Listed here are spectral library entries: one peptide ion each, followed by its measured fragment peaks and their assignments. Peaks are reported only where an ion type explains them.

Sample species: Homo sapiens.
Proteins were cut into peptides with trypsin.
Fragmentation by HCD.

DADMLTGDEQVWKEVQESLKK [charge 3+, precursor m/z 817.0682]
129.103	12	y1-H2O
147.113	3	y1
159.077	27	a2
159.089	3	imm(W)
187.071	26	b2
215.139	2	internal LT
219.080	4	internal DM-CO
230.113	4	internal EQ-CO
240.098	3	internal EQ-H2O
242.187	2	internal LK
247.074	11	internal DM
258.107	2	internal EQ
274.103	3	a3
275.209	8	y2
284.088	3	b3-H2O
302.098	100	b3
360.159	3	internal DML
403.148	4	internal TGDE
433.140	19	b4
475.327	3	y4
546.221	3	b5
604.369	4	y5
647.274	3	b6
807.428	3	y13-NH3(2+)
831.487	3	y7
873.455	4	y14(2+)
892.957	3	y15-H2O(2+)
901.968	49	y15(2+)
943.480	5	y16-H2O(2+)
952.492	95	y16(2+)
960.540	15	y8
1000.030	8	y17-H2O(2+)
1009.033	53	y17(2+)
1074.552	13	y18(2+)
1088.637	8	y9
1132.071	14	y19(2+)
1274.712	24	y10
P(correct): 99%

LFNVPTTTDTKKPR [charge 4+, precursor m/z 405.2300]
120.081	100	imm(F)
175.120	15	y1
233.164	22	a2
261.159	14	b2
272.171	12	y2
315.205	38	y5(2+)
375.201	20	b3
382.214	6	y10(3+)
400.268	15	y3
400.726	6	precursor-H2O(4+)
423.246	15	y7(2+)
464.761	8	y8-H2O(2+)
473.770	25	y8(2+)
515.286	6	y9-H2O(2+)
524.293	14	y9(2+)
528.363	5	y4
563.812	23	y10-H2O(2+)
572.821	13	y10(2+)
629.408	11	y5
744.436	8	y6
P(correct): 99%